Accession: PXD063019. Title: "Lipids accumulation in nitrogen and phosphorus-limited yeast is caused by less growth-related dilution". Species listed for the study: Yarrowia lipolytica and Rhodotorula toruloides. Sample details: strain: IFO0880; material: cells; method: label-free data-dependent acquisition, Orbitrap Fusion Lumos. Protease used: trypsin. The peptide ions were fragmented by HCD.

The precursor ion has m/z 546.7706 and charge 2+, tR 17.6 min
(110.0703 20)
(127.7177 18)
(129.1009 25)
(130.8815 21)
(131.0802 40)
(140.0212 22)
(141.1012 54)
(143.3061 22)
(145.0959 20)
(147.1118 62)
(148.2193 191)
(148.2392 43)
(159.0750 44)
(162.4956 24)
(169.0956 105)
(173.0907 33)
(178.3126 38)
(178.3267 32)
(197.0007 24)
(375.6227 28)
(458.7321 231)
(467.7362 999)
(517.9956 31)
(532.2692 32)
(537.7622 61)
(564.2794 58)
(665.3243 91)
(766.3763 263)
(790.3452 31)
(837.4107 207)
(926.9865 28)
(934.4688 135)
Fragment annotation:
  147.1118 y1
  564.2794 y5
  665.3243 y6
  766.3763 y7
  837.4107 y8
  934.4688 y9
  467.7362 y9²⁺
  159.0750 b2
  129.1009 y1-H2O
  458.7321 y9-H2O²⁺
  131.0802 a2
  537.7622 precursor-H2O²⁺
  141.1012 int PA-CO
  145.0959 int AT-CO
  169.0956 int PA
  173.0907 int AT
Top hit: GTPATTSQMAK [0.99]
Chemical formula: C44H77N13O17S | Calculated monoisotopic mass: 1091.5281 Da | Bond coverage: 6 of 10 | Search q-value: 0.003 | Measured neutral mass: 1091.527 Da | Specificity: one end was not made by the enzyme | Residues the ladder does not order: G1-T2, S7-A10